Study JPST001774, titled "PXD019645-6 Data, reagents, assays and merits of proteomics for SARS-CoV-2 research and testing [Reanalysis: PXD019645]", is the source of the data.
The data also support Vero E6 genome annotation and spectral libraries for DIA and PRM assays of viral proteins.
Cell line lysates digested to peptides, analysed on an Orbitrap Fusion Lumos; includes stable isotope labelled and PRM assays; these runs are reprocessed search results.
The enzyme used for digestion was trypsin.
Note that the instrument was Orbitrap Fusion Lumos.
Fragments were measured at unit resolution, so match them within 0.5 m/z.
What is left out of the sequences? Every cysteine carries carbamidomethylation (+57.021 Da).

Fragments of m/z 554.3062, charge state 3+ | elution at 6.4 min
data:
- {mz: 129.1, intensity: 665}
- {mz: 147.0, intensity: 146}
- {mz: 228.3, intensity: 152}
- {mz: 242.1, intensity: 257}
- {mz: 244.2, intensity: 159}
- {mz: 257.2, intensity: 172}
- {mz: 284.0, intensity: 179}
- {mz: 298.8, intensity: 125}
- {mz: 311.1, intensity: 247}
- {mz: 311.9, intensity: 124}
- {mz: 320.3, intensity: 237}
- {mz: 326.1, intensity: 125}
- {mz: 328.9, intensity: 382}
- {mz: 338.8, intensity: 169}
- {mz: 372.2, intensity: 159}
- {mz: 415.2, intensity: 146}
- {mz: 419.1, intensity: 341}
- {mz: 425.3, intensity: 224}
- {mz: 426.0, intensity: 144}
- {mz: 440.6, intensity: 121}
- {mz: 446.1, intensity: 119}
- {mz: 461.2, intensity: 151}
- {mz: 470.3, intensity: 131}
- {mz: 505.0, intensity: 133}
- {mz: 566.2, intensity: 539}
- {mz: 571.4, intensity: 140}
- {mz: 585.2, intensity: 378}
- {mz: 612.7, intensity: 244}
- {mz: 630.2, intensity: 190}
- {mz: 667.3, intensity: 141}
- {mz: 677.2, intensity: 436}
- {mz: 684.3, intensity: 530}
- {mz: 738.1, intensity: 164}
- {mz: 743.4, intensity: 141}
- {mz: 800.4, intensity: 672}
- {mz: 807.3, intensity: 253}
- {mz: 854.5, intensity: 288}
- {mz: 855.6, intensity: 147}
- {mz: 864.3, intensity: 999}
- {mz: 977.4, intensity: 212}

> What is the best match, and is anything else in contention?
{"LKAGQSVIGLQM(+15.99)GTNK": "confident"}

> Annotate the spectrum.
y(1)-H2O 129.1, y(1) 147.0, b(2) 242.1, y(4) 419.1, a(5) 470.3, y(5) 566.2, b(6) 585.2, b(7)-NH3 667.3, y(6)-NH3 677.2, b(7) 684.3, y(7) 807.3, b(9) 854.5, b(9) 13C 855.6, y(8) 864.3, y(9) 977.4

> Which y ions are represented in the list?
y1, y4, y5, y7, y8 and y9.

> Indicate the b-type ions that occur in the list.
b2, b6, b7 and b9.